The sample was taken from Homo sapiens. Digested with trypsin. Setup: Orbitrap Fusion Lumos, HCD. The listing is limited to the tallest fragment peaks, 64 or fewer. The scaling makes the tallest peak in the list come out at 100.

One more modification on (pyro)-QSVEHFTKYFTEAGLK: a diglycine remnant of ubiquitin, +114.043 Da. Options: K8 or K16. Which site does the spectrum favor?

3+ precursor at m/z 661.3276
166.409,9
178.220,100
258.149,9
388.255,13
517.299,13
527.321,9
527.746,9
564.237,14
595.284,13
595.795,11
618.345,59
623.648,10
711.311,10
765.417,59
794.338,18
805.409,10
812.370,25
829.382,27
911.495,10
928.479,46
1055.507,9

Result: site K8, (pyro)-QSVEHFTK(gg)YFTEAGLK. The ion evidence from y6 at 618.345, y7 at 765.417 and y8 at 928.479 matches a modified K8 and not a modification on K16.

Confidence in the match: secure
Marked peaks: 388.26 y4; 517.30 y5; 527.75 b8++; 564.24 b5; 618.35 y6; 711.31 b6; 765.42 y7; 794.34 b7-H2O; 812.37 b7; 928.48 y8